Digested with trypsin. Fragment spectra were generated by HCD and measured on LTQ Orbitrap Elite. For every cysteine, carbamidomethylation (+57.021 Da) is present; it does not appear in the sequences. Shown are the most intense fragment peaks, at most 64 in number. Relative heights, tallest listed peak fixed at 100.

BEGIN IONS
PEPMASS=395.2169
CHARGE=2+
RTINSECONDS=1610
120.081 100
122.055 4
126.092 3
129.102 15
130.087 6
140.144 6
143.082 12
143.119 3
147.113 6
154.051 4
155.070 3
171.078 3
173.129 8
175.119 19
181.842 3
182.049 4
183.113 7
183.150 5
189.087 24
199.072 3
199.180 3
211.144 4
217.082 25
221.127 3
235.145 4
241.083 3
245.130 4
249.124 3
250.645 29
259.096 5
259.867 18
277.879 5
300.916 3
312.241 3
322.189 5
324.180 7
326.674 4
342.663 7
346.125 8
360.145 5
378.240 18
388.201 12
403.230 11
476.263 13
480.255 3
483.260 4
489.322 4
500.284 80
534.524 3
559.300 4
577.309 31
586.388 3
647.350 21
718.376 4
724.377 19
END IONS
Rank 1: AAFPLDR (prob. 99%)
Modified residues: none
Formula: C36H56N10O10
Monoisotopic mass: 788.4181 Da
Backbone bonds with an ion: 5 of 6
Precursor neutral mass: 788.419 Da
Labelled peaks:
175.119: y1
403.230: y3
250.645: y4++
647.350: y5
324.180: y5++
143.082: b2
500.284: b5
483.260: y4-NH3
183.150: int PL-CO
211.144: int PL
245.130: int FP
120.081: F immonium